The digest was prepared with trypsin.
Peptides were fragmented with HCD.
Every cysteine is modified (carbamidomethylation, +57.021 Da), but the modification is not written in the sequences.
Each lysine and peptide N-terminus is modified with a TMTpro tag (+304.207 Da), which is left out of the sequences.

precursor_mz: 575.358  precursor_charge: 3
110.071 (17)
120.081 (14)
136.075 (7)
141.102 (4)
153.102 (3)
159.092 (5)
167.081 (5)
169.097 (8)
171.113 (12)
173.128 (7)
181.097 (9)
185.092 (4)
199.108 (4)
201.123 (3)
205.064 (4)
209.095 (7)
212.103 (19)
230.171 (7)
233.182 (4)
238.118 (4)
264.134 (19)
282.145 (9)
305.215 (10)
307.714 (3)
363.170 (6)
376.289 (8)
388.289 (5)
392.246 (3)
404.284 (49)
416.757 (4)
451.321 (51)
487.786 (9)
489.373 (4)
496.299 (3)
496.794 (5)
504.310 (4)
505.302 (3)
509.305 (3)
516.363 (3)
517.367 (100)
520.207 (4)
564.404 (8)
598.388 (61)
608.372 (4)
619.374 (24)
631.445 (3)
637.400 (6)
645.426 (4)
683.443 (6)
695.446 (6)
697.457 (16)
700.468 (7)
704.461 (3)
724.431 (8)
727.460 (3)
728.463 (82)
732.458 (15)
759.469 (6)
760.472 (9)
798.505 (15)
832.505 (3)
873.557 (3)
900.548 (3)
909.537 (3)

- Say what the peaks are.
  451.321: y(1)+, 598.388: y(2)+, 697.457: y(3)+, 798.505: y(4)+, 404.284: b(1)+, 517.367: b(2)+, 728.463: b(4)+, 909.537: b(6)-NH3+, 376.289: a(1)+, 489.373: a(2)+, 700.468: a(4)+, 171.113: int PT-CO, 173.128: int TV-CO, 181.097: int PT-H2O, 199.108: int PT, 201.123: int TV, 212.103: int PN, 120.081: immonium F, 305.215: whole tag

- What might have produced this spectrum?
  VIPNPTTVFK, very high

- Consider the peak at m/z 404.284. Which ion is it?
  m/z 404.284 is labelled b(1)+, which refers to the first residue (V), charge 1+.

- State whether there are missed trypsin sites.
  None were missed.

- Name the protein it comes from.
  TGF-beta-activated kinase 1 and MAP3K7-binding protein 3 (TAB3, Q8N5C8), residues 447 to 456.

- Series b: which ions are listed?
  b1, b2 and b4.